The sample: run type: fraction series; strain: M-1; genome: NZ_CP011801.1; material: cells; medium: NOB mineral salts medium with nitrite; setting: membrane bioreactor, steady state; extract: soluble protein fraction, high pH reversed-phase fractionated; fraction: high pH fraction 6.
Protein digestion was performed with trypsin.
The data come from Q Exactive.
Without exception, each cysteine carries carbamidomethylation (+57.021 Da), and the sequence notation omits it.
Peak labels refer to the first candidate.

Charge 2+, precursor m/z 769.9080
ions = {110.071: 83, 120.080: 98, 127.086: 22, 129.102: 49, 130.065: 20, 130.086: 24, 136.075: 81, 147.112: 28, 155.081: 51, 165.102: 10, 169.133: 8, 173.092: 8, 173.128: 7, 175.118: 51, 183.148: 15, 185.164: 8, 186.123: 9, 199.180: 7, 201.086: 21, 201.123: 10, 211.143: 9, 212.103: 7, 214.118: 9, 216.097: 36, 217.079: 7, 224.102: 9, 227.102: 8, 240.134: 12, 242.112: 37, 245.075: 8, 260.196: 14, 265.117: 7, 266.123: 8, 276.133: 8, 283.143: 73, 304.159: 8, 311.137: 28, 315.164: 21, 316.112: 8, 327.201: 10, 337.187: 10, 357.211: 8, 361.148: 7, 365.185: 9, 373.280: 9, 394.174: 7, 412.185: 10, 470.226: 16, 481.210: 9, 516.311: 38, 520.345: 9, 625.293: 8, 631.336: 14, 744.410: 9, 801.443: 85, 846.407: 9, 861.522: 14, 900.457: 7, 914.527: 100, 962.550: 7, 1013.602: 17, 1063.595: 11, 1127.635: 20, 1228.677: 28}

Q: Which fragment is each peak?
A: 120.080 = imm F, 136.075 = imm Y, 175.118 = y1, 186.123 = int(NV-CO), 214.118 = int(NV), 216.097 = int(TN), 265.117 = int(YT), 283.143 = a2, 304.159 = y2, 311.137 = b2, 315.164 = int(TNV), 327.201 = int(NVL), 394.174 = b3-H2O, 412.185 = b3, 516.311 = y4, 625.293 = b5, 631.336 = y5, 801.443 = y7, 914.527 = y8, 1013.602 = y9, 1127.635 = y10, 1228.677 = y11

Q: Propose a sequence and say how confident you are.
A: {"FYTNVLGLDVIER": "confident, 99%"}

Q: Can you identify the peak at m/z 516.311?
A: Assignment for m/z 516.311: y4, i.e. the last 4 residues (VIER), charge 1+.